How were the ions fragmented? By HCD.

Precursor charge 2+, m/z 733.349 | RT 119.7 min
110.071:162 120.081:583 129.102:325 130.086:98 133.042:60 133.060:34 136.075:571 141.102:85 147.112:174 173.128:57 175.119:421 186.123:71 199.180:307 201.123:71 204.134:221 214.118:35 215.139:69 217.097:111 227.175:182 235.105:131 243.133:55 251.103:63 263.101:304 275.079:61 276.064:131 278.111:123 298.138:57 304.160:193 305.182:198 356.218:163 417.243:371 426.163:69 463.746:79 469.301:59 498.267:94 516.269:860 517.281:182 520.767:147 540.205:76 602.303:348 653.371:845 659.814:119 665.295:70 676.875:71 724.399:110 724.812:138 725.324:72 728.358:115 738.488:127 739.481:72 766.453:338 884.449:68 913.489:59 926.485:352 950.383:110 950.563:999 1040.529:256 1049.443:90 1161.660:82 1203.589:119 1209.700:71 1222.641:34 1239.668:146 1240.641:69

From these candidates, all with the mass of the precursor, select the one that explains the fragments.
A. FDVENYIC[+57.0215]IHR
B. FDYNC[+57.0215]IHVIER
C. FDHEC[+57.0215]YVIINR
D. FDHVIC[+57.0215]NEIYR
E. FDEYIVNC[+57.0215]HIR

FDYNC[+57.0215]IHVIER, candidate B. Matched b and y fragment ions: 5 for A, 17 for B, 5 for C, 5 for D and 5 for E.

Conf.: confident
Fragment ions:
* 110.071 = immonium H
* 120.081 = immonium F
* 133.042 = immonium C(cam)
* 136.075 = immonium Y
* 175.119 = y1
* 215.139 = int. IE-CO
* 235.105 = a2
* 243.133 = int. IE
* 263.101 = b2
* 275.079 = int. NC[+57.0215]
* 278.111 = int. YN
* 304.160 = y2
* 417.243 = y3
* 426.163 = b3
* 463.746 = y7²⁺
* 520.767 = y8²⁺
* 540.205 = b4
* 602.303 = y9²⁺
* 653.371 = y5
* 659.814 = y10²⁺
* 766.453 = y6
* 926.485 = y7
* 950.383 = b7
* 1040.529 = y8
* 1049.443 = b8
* 1203.589 = y9